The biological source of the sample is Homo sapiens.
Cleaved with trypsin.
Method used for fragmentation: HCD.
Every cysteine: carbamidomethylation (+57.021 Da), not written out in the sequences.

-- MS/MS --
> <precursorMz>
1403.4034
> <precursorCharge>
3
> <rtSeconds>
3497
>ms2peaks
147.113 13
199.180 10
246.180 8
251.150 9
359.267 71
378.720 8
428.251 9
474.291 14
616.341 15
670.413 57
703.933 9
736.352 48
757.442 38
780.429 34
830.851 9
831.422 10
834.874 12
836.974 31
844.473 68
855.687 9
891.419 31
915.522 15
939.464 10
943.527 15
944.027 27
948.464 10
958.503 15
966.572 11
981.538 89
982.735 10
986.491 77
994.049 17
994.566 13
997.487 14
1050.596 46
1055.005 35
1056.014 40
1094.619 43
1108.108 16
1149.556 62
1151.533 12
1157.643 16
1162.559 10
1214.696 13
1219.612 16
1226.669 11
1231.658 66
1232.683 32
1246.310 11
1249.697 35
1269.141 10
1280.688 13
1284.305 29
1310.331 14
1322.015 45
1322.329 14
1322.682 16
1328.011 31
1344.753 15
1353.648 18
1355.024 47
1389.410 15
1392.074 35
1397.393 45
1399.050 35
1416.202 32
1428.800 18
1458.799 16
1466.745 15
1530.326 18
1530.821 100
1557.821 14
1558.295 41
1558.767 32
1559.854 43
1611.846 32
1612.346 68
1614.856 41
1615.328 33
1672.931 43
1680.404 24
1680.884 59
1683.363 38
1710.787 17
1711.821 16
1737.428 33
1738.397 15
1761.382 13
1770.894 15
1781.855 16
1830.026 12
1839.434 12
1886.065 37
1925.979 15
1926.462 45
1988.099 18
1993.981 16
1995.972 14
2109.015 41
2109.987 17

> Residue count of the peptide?
39 residues.

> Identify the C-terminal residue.
K = lysine.

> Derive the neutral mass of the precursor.
Neutral mass: 4207.188 Da; formula: (m/z − 1.00728) × 3.

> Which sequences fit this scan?
LLGSYSDLHYGFLEDALVDLTGGVITNIHLHSSPVDLVK
ID confidence: secure
Runners-up: nothing close

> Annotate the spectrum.
y1 147.113
a2 199.180
y2 246.180
internal LH 251.150
y3 359.267
internal VITN 428.251
y4 474.291
y11 2+ 616.341
y6 670.413
b7 736.352
y7 757.442
y14 2+ 780.429
b8-H2O 831.422
y15 2+ 836.974
y8 844.473
b16 2+ 891.419
y18 2+ 943.527
y18 2+ isotope 944.027
a9 958.503
y9 981.538
b9 986.491
y19 2+ 994.049
b18 2+ 997.487
y20 2+ 1050.596
b19 2+ 1055.005
y10 1094.619
y21 2+ 1108.108
b10 1149.556
y22 2+ 1157.643
y11 1231.658
y24 2+ 1249.697
y37 3+ 1328.011
y12 1344.753
b12 1353.648
precursor-H2O 3+ 1397.393
y13 1458.799
b13 1466.745
y29 2+ 1530.326
y14 1559.854
y30 2+ 1611.846
y30 2+ isotope 1612.346
y15 1672.931
y31 2+ 1680.404
b15 1710.787
b33-NH3 2+ 1761.382
b16 1781.855
y18 1886.065
b18 1993.981
b19 2109.015